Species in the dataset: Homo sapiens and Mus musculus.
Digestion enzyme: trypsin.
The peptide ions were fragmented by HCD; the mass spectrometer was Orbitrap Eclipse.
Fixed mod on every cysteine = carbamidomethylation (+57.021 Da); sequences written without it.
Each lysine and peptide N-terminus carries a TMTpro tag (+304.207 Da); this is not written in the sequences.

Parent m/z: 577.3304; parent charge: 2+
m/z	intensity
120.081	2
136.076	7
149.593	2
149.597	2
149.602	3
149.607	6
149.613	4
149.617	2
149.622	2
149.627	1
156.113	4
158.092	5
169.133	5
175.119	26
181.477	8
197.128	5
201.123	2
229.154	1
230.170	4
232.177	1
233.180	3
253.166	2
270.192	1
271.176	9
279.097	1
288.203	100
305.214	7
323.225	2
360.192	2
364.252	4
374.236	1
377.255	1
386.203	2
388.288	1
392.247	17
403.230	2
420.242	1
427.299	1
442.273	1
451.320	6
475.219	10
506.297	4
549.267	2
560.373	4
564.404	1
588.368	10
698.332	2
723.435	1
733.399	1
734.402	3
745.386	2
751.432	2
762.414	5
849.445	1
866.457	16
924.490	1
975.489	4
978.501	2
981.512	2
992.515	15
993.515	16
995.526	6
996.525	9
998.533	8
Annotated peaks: 175.119 y1, 288.203 y2, 403.230 y3, 762.414 y6, 392.247 b1, 588.368 b3, 751.432 b4, 866.457 b5, 158.092 y1-NH3, 270.192 y2-H2O, 271.176 y2-NH3, 386.203 y3-NH3, 549.267 y4-NH3, 745.386 y6-NH3, 364.252 a1, 560.373 a3, 723.435 a4, 169.133 int. PV-CO, 197.128 int. PV, 279.097 int. YD, 360.192 int. PVY, 475.219 int. PVYD, 136.076 immonium Y, 305.214 whole tag
Plausible peptides:
1. SPVYDIR [probable, 95%]
Intensity explained: 63%
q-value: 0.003
Precursor neutral mass: 1152.646 Da
Order taken from the database: P2-V3